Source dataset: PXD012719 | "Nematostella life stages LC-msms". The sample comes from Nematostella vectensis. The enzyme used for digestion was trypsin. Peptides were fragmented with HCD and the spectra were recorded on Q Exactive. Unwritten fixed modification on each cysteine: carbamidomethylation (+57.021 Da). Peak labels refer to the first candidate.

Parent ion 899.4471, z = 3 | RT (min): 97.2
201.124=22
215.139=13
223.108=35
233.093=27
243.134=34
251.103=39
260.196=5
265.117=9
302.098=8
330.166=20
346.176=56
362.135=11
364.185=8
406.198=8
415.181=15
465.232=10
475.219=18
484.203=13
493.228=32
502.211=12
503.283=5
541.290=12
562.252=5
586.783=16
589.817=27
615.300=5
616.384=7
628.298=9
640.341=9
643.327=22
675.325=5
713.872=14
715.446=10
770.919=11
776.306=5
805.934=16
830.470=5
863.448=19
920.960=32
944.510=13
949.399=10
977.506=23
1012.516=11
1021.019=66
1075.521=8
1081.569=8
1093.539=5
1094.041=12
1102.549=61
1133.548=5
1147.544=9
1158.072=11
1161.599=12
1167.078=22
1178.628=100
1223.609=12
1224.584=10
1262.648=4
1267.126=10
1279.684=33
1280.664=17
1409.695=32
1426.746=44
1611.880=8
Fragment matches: 260.196 y2 | 616.384 y5 | 715.446 y6 | 830.470 y7 | 944.510 y8 | 1081.569 y9 | 541.290 y9^2 | 1178.628 y10 | 589.817 y10^2 | 1279.684 y11 | 640.341 y11^2 | 1426.746 y12 | 713.872 y12^2 | 805.934 y14^2 | 863.448 y15^2 | 920.960 y16^2 | 977.506 y17^2 | 1021.019 y18^2 | 1102.549 y19^2 | 1167.078 y20^2 | 1223.609 y21^2 | 1267.126 y22^2 | 251.103 b2 | 364.185 b3 | 493.228 b4 | 1161.599 y10-17 | 1262.648 y11-17 | 1409.695 y12-17 | 1012.516 y18-17^2 | 1093.539 y19-18^2 | 1094.041 y19-17^2 | 1158.072 y20-18^2 | 233.093 b2-18 | 346.176 b3-18 | 475.219 b4-18 | 223.108 a2 | 465.232 a4 | 201.124 internal-SL | 215.139 internal-LE-28 | 243.134 internal-LE | 302.098 internal-DDA | 330.166 internal-SLE | 406.198 internal-LEY | 415.181 internal-LDDA
Putative peptide: YSLEYSLDDAIFTPHNDVNNKLK [almost certain]
Modified residues: none
Molecular formula: C121H182N30O40
Calculated monoisotopic mass: 2695.3130 Da
Error: +2.4 ppm
Intensity explained: 84%
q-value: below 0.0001
Precursor neutral mass: 2695.319 Da